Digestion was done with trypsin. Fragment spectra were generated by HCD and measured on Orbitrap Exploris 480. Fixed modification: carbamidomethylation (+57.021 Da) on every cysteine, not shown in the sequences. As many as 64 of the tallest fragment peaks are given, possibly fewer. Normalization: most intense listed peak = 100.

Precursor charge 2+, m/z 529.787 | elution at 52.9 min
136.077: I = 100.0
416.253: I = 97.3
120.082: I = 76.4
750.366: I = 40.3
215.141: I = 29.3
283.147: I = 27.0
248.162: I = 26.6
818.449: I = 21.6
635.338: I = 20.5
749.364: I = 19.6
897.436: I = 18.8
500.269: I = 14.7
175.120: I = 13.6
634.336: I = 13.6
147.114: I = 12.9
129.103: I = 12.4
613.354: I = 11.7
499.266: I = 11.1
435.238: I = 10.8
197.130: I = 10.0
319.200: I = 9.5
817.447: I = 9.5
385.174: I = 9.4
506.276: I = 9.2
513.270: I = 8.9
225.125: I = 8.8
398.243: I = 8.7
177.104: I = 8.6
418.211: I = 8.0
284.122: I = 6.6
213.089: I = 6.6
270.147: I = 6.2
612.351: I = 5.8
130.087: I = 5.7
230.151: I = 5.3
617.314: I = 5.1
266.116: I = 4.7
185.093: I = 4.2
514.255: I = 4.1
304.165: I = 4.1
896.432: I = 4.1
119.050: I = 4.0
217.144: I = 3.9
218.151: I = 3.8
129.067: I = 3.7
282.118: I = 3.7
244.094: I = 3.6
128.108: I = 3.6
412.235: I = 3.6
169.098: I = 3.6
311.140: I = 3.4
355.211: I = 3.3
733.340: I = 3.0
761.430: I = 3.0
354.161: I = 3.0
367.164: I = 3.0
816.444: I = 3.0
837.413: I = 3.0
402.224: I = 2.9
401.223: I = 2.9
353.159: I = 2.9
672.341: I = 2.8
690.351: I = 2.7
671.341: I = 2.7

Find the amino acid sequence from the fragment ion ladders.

With a charge of 2+, the precursor at m/z 529.787 amounts to 1057.559 Da as a neutral molecule.

In the y series, reading runs from the C-terminus and begins at water plus a proton (19.018):
y1 147.114: +128.096 = K
y2 218.151: +71.037 = A
y3 355.211: +137.060 = H
y4 412.235: +57.024 = G
y5 499.266: +87.031 = S
y6 612.351: +113.085 = L/I
y8 816.444: +204.093 = possibly F + G (order not shown)
From the final y ion to the full peptide (MH+): 242.12 = possibly E + L/I, or K + N (order not shown)

The steps fix <gap 242.12><gap 204.093>LSGHAK, where a mass stands for residues that they leave open. L stands for leucine or isoleucine, which have the same mass.

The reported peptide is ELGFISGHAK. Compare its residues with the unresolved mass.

EL accounts for the 242.12 gap (calc. 242.127).
GF accounts for the 204.093 gap (calc. 204.090).
Peptide mass: 1057.556 Da (calculated).

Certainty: almost certain, 99%
Marked peaks: 120.082 immonium F, 129.103 y1-H2O, 130.087 y1-NH3, 147.114 y1, 215.141 a2, 218.151 y2, 225.125 b2-H2O, 353.159 internal-SGHA, 355.211 y3, 412.235 y4, 499.266 y5, 612.351 y6, 816.444 y8
Probable second peptide in the scan: YFDQAPYR, charge 2, m/z 530.25; its peaks: 175.120 y1, 311.140 b2, 435.238 y3, 506.276 y4, 634.336 y5, 749.364 y6, 896.432 y7